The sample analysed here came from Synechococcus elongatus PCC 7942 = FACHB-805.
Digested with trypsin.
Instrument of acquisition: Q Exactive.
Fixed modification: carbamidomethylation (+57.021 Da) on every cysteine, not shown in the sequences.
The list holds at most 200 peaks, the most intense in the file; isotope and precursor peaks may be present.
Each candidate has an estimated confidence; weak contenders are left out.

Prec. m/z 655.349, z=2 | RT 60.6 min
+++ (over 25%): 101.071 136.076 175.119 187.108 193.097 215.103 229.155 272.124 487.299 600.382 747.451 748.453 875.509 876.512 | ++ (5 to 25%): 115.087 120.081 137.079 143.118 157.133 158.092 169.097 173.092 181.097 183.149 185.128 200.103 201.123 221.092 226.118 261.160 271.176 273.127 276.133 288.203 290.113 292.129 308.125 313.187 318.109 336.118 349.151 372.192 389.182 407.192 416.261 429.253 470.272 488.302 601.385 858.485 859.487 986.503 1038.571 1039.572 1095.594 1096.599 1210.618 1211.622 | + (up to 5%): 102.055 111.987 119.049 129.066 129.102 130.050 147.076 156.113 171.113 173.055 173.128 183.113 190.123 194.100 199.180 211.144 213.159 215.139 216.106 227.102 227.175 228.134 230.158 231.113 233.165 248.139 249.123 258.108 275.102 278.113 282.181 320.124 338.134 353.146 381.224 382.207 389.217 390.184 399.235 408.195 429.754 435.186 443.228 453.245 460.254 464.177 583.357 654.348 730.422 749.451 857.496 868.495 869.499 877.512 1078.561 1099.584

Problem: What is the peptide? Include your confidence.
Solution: VDGYQFLAQLR
Posterior probability: 99%

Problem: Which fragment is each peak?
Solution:
immonium Q 101.07
immonium F 120.08
immonium Y 136.08
immonium Y isotope 137.08
int(LA-CO) 157.13
y1-NH3+ 158.09
int(DG) 173.06
y1+ 175.12
int(LA) 185.13
a2+ 187.11
int(GY-CO) 193.10
int(GY-CO) isotope 194.10
int(AQ) 200.10
b2+ 215.10
b2+ isotope 216.11
int(GY) 221.09
int(FL-CO) 233.17
int(QF-CO) 248.14
int(FL) 261.16
y2-NH3+ 271.18
b3+ 272.12
b3+ isotope 273.13
int(QF) 276.13
y2+ 288.20
int(YQ) 292.13
int(LAQ) 313.19
int(DGY) 336.12
int(GYQ) 349.15
int(QFL) 389.22
y3-NH3+ 399.24
a4+ 407.19
a4+ isotope 408.20
y3+ 416.26
b4+ 435.19
int(QFLA) 460.25
int(DGYQ) 464.18
y4-NH3+ 470.27
y4+ 487.30
y4+ isotope 488.30
y5-NH3+ 583.36
y5+ 600.38
y5+ isotope 601.39
y6-NH3+ 730.42
y6+ 747.45
y6+ isotope 748.45
y6+ 2nd isotope 749.45
y7-NH3+ 858.49
y7-NH3+ isotope 859.49
y7+ 875.51
y7+ isotope 876.51
y7+ 2nd isotope 877.51
y8+ 1038.57
y8+ isotope 1039.57
y9-NH3+ 1078.56
y9+ 1095.59
y9+ isotope 1096.60
y10+ 1210.62
y10+ isotope 1211.62

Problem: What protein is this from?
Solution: Two component transcriptional regulator, LuxR family (Synpcc7942_1860, Q31M29), residues 64 to 74.